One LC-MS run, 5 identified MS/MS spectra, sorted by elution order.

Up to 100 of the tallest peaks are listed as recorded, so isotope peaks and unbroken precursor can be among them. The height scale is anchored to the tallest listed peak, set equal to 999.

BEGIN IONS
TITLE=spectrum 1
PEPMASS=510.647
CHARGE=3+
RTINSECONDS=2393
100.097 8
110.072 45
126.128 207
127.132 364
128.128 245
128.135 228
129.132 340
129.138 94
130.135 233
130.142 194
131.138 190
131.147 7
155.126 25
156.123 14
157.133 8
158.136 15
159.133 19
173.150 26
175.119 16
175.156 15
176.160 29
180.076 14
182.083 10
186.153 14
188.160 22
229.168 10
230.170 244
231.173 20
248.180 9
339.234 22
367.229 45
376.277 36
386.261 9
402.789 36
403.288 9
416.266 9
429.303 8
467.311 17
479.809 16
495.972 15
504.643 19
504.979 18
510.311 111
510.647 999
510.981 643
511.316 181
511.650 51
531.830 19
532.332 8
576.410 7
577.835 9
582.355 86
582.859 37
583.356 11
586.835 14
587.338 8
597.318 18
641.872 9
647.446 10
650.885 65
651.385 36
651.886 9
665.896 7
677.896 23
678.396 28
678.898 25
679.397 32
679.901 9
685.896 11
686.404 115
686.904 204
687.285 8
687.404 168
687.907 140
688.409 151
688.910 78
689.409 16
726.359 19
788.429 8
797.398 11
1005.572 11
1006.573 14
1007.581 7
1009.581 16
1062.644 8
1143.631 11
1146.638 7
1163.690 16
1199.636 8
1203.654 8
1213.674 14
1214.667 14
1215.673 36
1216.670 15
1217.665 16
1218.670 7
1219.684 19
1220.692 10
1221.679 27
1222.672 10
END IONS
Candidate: [TMT6plex]-HTEEAK[TMT6plex]K[TMT6plex] - 99%
Marked peaks: y(1) +K[TMT6plex] = 376.277 | y(3) 2+ +AK[TMT6plex] = 402.789 | y(4) 2+ +E = 467.311 | y(5) +E = 1062.644 | y(5) 2+ = 531.830 | y(6) +T = 1163.690 | y(6) 2+ = 582.355 | b(1) +[TMT6plex]-H = 367.229 | b(3) +TE = 597.318 | b(4) +E = 726.359 | b(5) +A = 797.398 | b(6) 2+ +K[TMT6plex] = 577.835 | a(1) = 339.234 | parent-H2O 3+ = 504.643 | parent 3+ = 510.647 | imm H = 110.072 | cleaved tag = 230.170 | reporter ion = 126.128 | reporter ion = 127.132 | reporter ion = 128.128 | reporter ion = 128.135 | reporter ion = 129.132 | reporter ion = 129.138 | reporter ion = 130.135 | reporter ion = 130.142 | reporter ion = 131.138 | reporter ion = 131.147 | cleaved tag isotope = 231.173 | y(3) 2+ isotope = 403.288 | parent-H2O 3+ isotope = 504.979 | parent 3+ isotope = 510.981 | parent 3+ 2nd isotope = 511.316 | parent 3+ 3rd isotope = 511.650 | y(5) 2+ isotope = 532.332 | y(6) 2+ isotope = 582.859 | y(6) 2+ 2nd isotope = 583.356

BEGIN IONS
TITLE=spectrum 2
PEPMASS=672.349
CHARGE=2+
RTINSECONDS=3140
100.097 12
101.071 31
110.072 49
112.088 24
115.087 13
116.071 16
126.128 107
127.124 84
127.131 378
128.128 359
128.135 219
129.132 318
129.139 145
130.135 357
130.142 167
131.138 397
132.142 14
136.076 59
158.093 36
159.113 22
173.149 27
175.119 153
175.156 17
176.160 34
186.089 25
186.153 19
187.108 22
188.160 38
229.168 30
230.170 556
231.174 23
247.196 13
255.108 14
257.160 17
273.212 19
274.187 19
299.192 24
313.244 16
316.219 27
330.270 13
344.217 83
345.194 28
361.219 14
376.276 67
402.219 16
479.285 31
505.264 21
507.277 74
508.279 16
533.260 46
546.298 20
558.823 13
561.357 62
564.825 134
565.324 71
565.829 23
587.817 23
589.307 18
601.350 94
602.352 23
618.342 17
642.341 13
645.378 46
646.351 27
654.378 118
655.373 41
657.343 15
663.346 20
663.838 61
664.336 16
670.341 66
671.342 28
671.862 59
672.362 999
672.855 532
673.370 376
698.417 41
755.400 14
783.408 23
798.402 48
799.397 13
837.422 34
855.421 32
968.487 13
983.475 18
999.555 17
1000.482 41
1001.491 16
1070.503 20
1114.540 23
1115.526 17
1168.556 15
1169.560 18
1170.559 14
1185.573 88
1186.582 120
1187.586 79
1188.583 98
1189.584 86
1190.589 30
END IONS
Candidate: [TMT6plex]-NYYQGQSVR - 99%
Marked peaks: y(1) +R = 175.119 | y(2) +V = 274.187 | y(3) +S = 361.219 | y(5) +GQ = 546.298 | y(7) +YQ = 837.422 | y(8) +Y = 1000.482 | b(1) +[TMT6plex]-N = 344.217 | b(2) +Y = 507.277 | b(3) +Y = 670.341 | b(4) +Q = 798.402 | b(5) +G = 855.421 | b(6) +Q = 983.475 | b(7) +S = 1070.503 | y(1)-NH3 = 158.093 | y(2)-NH3 = 257.160 | a(1) = 316.219 | a(2) = 479.285 | a(3) = 642.341 | parent-H2O 2+ = 663.346 | parent-NH3 2+ = 663.838 | imm Q = 101.071 | imm R-NH3 = 112.088 | imm Y = 136.076 | cleaved tag = 230.170 | reporter ion = 126.128 | reporter ion = 127.124 | reporter ion = 127.131 | reporter ion = 128.128 | reporter ion = 128.135 | reporter ion = 129.132 | reporter ion = 129.139 | reporter ion = 130.135 | reporter ion = 130.142 | reporter ion = 131.138 | reporter ion isotope = 132.142 | cleaved tag isotope = 231.174 | b(2) isotope = 508.279 | parent-NH3 2+ isotope = 664.336 | b(3) isotope = 671.342 | y(8) isotope = 1001.491

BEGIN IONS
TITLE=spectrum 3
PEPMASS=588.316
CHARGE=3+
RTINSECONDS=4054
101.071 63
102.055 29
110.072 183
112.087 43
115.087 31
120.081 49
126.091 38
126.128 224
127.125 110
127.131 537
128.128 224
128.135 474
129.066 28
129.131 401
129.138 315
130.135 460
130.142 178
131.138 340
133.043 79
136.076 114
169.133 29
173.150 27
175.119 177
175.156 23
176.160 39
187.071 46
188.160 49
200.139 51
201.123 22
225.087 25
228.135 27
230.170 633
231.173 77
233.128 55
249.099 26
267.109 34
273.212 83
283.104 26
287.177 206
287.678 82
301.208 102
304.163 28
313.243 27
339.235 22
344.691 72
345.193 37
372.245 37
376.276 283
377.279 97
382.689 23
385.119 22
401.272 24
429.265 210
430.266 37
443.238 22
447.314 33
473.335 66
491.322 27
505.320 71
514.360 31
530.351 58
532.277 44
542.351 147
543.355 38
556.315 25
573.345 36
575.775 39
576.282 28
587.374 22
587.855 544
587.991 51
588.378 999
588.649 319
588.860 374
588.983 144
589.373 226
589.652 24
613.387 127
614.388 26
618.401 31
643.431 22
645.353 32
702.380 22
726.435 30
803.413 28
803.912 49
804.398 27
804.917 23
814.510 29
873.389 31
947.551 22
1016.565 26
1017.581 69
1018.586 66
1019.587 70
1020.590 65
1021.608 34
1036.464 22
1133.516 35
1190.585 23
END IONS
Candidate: [TMT6plex]-AQLAPYSDDLRER - 99%
Marked peaks: y(1) +R = 175.119 | y(2) +E = 304.163 | y(4) +LR = 573.345 | y(4) 2+ = 287.177 | y(5) 2+ +D = 344.691 | y(9) 2+ = 575.775 | b(1) +[TMT6plex]-A = 301.208 | b(2) +Q = 429.265 | b(3) +L = 542.351 | b(4) +A = 613.387 | b(9) = 1190.585 | y(3)-NH3 = 443.238 | y(4)-NH3 = 556.315 | y(8)-NH3 = 1036.464 | y(9)-NH3 = 1133.516 | a(1) = 273.212 | a(2) = 401.272 | a(3) = 514.360 | imm Q = 101.071 | imm E = 102.055 | imm R-NH3 = 112.087 | imm Y = 136.076 | cleaved tag = 230.170 | reporter ion = 126.128 | reporter ion = 127.125 | reporter ion = 127.131 | reporter ion = 128.128 | reporter ion = 128.135 | reporter ion = 129.131 | reporter ion = 129.138 | reporter ion = 130.135 | reporter ion = 130.142 | reporter ion = 131.138 | cleaved tag isotope = 231.173 | y(4) 2+ isotope = 287.678 | y(5) 2+ isotope = 345.193 | b(2) isotope = 430.266 | b(3) isotope = 543.355 | y(9) 2+ isotope = 576.282 | b(4) isotope = 614.388
Likely interfering peptide: [TMT6plex]-AAC[Carbamidomethyl]LGPK[TMT6plex]/2 at m/z 587.85, with b(2) = 372.245 | y(1) = 376.276 | y(3) = 530.351 | b(3) = 532.277 | y(4) = 643.431 | b(5) = 702.380

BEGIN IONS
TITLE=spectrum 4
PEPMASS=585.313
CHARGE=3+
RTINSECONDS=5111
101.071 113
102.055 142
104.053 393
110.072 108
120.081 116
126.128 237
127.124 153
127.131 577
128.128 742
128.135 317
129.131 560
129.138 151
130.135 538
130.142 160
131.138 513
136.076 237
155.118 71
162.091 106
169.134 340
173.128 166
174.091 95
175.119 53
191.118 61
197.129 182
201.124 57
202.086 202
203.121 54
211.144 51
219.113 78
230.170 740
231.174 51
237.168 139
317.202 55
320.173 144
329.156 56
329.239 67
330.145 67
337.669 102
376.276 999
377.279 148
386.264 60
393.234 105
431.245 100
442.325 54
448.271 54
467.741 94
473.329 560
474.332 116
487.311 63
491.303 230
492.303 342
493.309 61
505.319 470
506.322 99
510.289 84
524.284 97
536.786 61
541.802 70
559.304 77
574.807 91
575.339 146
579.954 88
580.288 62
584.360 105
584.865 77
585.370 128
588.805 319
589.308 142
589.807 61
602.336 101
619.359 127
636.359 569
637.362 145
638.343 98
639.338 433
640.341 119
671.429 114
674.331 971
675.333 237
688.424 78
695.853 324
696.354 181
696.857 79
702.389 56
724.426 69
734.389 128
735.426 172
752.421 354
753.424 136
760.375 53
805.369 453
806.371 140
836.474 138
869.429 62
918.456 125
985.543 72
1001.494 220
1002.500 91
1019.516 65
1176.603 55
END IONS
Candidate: [TMT6plex]-SNQDMLTVMEK[TMT6plex] - 99%
Marked peaks: y(1) +K[TMT6plex] = 376.276 | y(2) +E = 505.319 | y(3) +M = 636.359 | y(4) +V = 735.426 | y(5) +T = 836.474 | b(1) +[TMT6plex]-S = 317.202 | b(2) +N = 431.245 | b(3) +Q = 559.304 | b(4) +D = 674.331 | b(5) +M = 805.369 | b(6) +L = 918.456 | y(2)-H2O = 487.311 | b(7)-H2O = 1001.494 | imm Q = 101.071 | imm E = 102.055 | imm M = 104.053 | cleaved tag = 230.170 | reporter ion = 126.128 | reporter ion = 127.124 | reporter ion = 127.131 | reporter ion = 128.128 | reporter ion = 128.135 | reporter ion = 129.131 | reporter ion = 129.138 | reporter ion = 130.135 | reporter ion = 130.142 | reporter ion = 131.138 | cleaved tag isotope = 231.174 | y(1) isotope = 377.279 | y(2) isotope = 506.322 | y(3) isotope = 637.362 | b(4) isotope = 675.333 | b(5) isotope = 806.371 | b(7)-H2O isotope = 1002.500
Likely interfering peptide: [TMT6plex]-YVM[Oxidation]LPVADQDK[TMT6plex]/3 at m/z 584.99, with y(2) = 491.303 | b(2) = 492.303 | y(3) = 619.359 | b(3) = 639.338 | y(4) = 734.389 | b(4) = 752.421

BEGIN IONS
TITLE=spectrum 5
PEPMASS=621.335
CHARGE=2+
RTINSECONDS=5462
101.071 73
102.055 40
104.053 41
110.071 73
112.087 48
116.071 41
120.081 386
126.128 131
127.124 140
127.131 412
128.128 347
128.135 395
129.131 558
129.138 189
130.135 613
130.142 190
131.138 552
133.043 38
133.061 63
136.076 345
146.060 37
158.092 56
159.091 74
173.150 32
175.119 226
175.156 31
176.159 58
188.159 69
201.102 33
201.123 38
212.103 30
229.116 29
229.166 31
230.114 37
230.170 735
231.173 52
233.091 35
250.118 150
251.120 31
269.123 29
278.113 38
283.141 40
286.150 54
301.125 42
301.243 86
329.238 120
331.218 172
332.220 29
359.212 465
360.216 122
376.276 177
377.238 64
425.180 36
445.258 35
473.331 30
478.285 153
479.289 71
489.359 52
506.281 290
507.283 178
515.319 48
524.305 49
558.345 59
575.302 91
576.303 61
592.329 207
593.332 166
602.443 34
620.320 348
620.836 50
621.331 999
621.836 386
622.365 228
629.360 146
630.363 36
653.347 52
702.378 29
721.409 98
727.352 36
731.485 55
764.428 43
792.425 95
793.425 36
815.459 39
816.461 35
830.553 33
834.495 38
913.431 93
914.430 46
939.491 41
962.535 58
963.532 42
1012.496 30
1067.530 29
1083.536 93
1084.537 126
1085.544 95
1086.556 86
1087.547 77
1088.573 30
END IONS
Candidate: [TMT6plex]-VWNYFQR - 99%
Marked peaks: y(1) +R = 175.119 | y(5) = 727.352 | y(6) +W = 913.431 | b(1) +[TMT6plex]-V = 329.238 | b(2) +W = 515.319 | b(3) +N = 629.360 | b(4) +Y = 792.425 | b(5) +F = 939.491 | y(1)-NH3 = 158.092 | y(2)-NH3 = 286.150 | a(1) = 301.243 | a(4) = 764.428 | parent 2+ = 621.331 | int. NYF = 425.180 | imm Q = 101.071 | imm R-NH3 = 112.087 | imm F = 120.081 | imm Y = 136.076 | imm W = 159.091 | cleaved tag = 230.170 | reporter ion = 126.128 | reporter ion = 127.124 | reporter ion = 127.131 | reporter ion = 128.128 | reporter ion = 128.135 | reporter ion = 129.131 | reporter ion = 129.138 | reporter ion = 130.135 | reporter ion = 130.142 | reporter ion = 131.138 | cleaved tag isotope = 231.173 | parent 2+ isotope = 621.836 | b(3) isotope = 630.363 | b(4) isotope = 793.425 | y(6) isotope = 914.430

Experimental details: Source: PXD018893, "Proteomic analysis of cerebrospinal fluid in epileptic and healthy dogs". Organism of origin: Canis lupus familiaris. Cerebrospinal fluid proteomes of healthy dogs, dogs with idiopathic epilepsy with or without antiepileptic medication, and dogs with seizures due to structural brain abnormalities were compared. Individual samples were TMT-labelled and multiplexed with a pooled internal standard. Conditions of this sample: material: cerebrospinal fluid. The sample was digested using trypsin. Instrument = Q Exactive Plus.